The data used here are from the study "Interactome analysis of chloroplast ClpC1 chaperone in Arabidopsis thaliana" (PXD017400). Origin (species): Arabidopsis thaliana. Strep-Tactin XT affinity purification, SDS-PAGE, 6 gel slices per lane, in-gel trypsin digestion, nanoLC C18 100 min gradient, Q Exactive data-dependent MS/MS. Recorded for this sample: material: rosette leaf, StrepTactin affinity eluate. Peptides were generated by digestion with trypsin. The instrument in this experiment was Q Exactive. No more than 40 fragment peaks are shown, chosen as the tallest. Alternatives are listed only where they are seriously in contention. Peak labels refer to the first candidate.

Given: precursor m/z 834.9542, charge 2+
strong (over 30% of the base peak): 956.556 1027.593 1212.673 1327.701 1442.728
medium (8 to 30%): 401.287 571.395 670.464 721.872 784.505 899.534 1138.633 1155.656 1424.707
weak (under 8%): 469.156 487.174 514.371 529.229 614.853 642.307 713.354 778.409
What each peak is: y3 +LLR at 401.287 | y4 +L at 514.371 | y5 +G at 571.395 | y6 +V at 670.464 | y7 +N at 784.505 | y8 +D at 899.534 | y9 +G at 956.556 | y10 +A at 1027.593 | y11 +Q at 1155.656 | y12 +G at 1212.673 | y13 +N[Deamidated] at 1327.701 | y14 +D at 1442.728 | y14++ at 721.872 | y15++ +L at 778.409 | b6 at 642.307 | b7 +A at 713.354 | y11-NH3 at 1138.633 | y14-H2O at 1424.707
Candidates:
1. ILDN[Deamidated]GQAGDNVGLLLR | confident, 99%
Mods: deamidation on N4
Calculated mass: 1667.8842 Da
Error: +5.7 ppm
Matched intensity: 97%
Bonds covered: 13 of 15